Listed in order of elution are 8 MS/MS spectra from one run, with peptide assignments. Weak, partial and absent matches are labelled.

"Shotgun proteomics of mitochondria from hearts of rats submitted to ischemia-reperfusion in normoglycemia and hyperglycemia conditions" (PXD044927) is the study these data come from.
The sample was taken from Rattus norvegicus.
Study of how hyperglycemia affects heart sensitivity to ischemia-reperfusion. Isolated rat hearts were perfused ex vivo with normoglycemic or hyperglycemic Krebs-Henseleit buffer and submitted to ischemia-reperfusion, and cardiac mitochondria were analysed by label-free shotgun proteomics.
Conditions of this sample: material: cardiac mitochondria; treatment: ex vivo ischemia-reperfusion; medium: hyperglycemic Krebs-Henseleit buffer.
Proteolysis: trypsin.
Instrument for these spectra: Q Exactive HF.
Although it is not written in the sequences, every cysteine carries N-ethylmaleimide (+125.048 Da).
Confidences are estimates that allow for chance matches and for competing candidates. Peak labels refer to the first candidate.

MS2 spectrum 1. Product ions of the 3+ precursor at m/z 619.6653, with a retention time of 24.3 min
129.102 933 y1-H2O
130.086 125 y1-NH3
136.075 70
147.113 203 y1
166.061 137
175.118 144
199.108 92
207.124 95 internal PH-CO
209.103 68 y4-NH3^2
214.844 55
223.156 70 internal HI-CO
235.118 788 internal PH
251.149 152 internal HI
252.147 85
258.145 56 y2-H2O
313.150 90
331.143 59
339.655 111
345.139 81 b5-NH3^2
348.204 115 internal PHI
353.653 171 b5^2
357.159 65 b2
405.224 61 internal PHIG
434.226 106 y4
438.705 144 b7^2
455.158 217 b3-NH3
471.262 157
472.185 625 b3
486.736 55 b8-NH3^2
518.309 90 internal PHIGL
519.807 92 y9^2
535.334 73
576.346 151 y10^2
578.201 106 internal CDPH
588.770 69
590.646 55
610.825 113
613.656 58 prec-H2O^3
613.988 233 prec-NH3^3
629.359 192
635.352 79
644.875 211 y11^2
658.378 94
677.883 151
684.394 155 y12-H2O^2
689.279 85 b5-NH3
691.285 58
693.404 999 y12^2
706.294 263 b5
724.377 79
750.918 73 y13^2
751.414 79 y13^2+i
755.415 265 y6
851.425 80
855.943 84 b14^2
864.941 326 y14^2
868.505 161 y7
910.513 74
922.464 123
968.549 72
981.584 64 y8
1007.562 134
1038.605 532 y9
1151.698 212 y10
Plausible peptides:
  KCDPHIGLLHR[+28.0313]GTEK, probability 0.85
  another sequence or form, probability 0.15
Precursor neutral mass: 1855.974 Da | Residues the ladder does not order: H10-R11, G12-E14

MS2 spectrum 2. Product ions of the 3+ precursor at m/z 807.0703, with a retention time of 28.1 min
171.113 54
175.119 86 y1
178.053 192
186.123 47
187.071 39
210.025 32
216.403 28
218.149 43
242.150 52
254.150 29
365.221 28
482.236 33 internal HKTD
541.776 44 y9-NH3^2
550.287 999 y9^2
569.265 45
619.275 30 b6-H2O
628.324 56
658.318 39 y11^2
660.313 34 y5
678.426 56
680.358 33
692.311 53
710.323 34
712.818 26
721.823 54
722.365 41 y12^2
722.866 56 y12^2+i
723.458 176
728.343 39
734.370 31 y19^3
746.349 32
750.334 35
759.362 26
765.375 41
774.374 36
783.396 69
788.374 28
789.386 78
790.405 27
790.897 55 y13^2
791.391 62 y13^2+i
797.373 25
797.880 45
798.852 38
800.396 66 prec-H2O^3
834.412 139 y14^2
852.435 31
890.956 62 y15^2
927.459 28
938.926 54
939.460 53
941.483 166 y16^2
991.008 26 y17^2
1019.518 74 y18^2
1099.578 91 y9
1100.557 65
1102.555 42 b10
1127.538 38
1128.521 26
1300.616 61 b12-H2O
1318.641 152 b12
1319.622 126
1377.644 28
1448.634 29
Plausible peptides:
  ESYGVTLSHKTDPSVRPMQER at M+2, probability 0.99
Protein's organism: Rattus norvegicus | Precursor neutral mass: 2418.189 Da (M+2 peak) | Residues the ladder does not order: E1-S2, T11-D12, P13-R16, P17-E20

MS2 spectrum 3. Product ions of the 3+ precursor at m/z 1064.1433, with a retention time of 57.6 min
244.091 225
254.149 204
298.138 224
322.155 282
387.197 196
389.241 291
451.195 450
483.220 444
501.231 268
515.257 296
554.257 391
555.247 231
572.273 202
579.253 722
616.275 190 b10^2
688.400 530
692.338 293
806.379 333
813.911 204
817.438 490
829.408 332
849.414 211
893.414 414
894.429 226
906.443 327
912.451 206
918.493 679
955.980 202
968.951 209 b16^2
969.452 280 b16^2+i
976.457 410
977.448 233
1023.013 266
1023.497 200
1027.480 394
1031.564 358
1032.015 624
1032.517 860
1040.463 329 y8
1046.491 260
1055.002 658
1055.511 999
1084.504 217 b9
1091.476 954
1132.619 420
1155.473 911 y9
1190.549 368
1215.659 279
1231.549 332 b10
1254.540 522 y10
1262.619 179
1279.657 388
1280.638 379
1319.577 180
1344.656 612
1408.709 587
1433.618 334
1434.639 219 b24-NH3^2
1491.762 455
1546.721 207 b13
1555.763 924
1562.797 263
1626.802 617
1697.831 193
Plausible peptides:
  LKEAQNTCAM[+15.9949]LTTFNEVDM[+31.9898]SNIQEMR, probability 0.20
  LKEAQNTCAM[+15.9949]LTTFNEVDMSNIQEM[+31.9898]R, probability 0.15
  LKEAQNTCAMLTTFNEVDM[+31.9898]SNIQEM[+15.9949]R, probability 0.05
  another sequence or form, probability 0.60
Same sequence; the site is what is uncertain.
Precursor neutral mass: 3189.408 Da

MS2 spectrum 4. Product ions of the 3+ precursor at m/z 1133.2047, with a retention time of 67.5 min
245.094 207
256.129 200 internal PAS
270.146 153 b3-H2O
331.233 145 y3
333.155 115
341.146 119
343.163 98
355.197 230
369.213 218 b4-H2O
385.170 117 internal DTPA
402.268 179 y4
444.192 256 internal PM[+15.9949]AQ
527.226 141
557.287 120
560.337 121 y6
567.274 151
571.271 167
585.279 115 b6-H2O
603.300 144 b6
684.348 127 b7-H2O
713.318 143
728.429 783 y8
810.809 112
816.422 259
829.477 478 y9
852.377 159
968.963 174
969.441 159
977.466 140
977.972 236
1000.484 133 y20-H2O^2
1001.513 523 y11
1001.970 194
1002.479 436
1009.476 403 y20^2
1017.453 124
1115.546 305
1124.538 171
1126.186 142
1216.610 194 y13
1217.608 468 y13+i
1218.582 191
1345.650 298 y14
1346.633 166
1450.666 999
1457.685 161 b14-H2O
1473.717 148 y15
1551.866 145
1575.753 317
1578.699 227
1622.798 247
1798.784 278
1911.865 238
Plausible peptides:
  ISSVSEVMTDSELPM[+15.9949]AQTQETNGDTPASAALAK at M+2, probability 0.90
Protein's organism: Rattus norvegicus | Precursor neutral mass: 3396.592 Da (M+2 peak) | Residues the ladder does not order: I1-E6, V7-L13, P14-T18, T21-N22, G23-D24, P26-A27, S28-A29, L31-K33

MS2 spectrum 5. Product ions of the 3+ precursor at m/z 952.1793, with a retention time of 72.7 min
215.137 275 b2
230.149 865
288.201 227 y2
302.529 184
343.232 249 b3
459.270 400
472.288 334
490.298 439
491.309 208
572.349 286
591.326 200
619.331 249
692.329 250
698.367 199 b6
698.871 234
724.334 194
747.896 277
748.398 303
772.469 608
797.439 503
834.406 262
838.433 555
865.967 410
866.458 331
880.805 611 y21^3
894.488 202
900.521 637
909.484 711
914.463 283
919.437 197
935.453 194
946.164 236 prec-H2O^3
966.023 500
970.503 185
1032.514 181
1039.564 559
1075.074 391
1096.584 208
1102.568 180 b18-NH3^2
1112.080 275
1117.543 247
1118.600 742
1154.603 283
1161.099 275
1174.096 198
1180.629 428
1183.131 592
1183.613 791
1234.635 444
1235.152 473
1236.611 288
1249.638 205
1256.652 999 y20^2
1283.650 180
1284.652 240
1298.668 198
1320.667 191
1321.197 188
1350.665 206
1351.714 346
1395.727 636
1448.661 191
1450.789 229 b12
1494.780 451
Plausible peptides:
  TLKPEEQRQALRN[+0.9840]LELHYQAFLR, probability 0.25
  TLKPEEQRQ[+0.9840]ALRNLELHYQAFLR, probability 0.10
  TLKPEEQ[+0.9840]RQALRNLELHYQAFLR, probability 0.10
  TLKPEEQRQALRNLELHYQ[+0.9840]AFLR, probability 0.05
  another sequence or form, probability 0.50
Same sequence; the site is what is uncertain.
Precursor neutral mass: 2853.516 Da

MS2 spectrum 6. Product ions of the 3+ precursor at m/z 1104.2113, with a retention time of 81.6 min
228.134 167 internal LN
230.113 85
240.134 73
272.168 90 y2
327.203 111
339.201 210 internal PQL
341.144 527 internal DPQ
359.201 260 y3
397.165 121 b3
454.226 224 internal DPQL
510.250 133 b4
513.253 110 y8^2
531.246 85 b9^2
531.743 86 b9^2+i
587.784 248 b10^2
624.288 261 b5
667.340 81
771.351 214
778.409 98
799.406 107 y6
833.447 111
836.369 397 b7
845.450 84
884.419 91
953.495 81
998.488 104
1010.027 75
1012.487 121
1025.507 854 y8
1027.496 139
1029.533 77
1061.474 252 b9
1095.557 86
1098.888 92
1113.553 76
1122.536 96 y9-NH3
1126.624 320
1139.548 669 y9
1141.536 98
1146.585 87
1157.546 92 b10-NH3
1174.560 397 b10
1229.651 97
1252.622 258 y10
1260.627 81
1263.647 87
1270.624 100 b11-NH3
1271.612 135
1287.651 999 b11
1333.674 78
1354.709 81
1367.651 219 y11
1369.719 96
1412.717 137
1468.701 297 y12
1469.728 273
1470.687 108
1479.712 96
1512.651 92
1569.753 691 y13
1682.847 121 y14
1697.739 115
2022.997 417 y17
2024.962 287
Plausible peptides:
  MQHLNPDPQLIPDQITTDINPECLVSPR at M+1, probability 0.85
  MQHLNPDPQLIPDQ[+0.9840]ITTDINPECLVSPR, probability 0.15
The 1 Da shift has two readings: isotope or deamidation.
Protein's organism: Rattus norvegicus | Precursor neutral mass: 3309.612 Da (M+1 peak) | Residues the ladder does not order: M1-H3, P6-D7, P8-Q9, P12-Q14, P21-E22, C23-V25, P27-R28

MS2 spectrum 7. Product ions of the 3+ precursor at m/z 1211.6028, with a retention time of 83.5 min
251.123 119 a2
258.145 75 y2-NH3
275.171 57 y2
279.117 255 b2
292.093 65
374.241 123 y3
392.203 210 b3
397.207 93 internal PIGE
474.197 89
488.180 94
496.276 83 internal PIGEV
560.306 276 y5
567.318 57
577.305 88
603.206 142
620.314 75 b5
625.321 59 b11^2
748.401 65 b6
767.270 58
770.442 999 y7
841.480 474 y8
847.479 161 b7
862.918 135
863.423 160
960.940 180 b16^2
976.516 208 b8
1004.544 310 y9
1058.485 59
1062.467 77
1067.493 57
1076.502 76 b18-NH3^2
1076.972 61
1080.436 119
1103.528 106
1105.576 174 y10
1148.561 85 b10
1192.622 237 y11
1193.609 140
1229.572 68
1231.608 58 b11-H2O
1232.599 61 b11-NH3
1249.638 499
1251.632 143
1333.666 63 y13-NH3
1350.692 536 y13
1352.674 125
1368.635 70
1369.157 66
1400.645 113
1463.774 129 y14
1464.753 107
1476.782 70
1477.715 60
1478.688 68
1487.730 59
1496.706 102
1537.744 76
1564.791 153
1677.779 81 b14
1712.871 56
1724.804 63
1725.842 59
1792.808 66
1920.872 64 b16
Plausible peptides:
  MFILDKVEGDTCSLNEFTITGSTYAPIGEVQK at M+1, probability 0.90
Precursor neutral mass: 3631.787 Da (M+1 peak) | Residues the ladder does not order: M1-F2, L4-D5, G9-D10, C12-L14, N15-E16, F17-T18, T20-G21, P26-I27, G28-E29, Q31-K32

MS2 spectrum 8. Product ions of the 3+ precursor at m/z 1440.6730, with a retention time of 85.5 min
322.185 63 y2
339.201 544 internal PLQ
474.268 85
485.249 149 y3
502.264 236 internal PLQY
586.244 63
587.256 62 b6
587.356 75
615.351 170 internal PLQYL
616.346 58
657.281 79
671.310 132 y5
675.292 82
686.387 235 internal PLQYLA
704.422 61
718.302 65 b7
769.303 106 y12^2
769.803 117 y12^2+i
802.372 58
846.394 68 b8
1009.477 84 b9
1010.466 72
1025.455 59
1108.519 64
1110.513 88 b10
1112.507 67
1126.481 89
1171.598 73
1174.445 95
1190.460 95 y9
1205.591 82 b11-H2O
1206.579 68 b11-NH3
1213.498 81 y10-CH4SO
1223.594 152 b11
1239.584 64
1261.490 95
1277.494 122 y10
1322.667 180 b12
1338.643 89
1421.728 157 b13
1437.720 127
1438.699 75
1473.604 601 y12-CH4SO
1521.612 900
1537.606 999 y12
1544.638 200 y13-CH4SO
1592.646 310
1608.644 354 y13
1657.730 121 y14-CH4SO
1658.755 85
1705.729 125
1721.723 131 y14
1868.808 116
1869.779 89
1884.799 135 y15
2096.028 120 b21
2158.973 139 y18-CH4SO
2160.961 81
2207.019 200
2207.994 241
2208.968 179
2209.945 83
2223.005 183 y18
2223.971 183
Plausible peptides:
  LTDADAMKYTIVVSATASDAAPLQYLAPYSGCSM[+15.9949]GEYFR at M+2, probability 0.75
  LTDADAMKYTIVVSATASDAAPLQ[+0.9840]YLAPYSGCSM[+15.9949]GEYFR at M+1, probability 0.15
The 1 Da shift has two readings: isotope or deamidation.
Precursor neutral mass: 4318.997 Da (M+2 peak)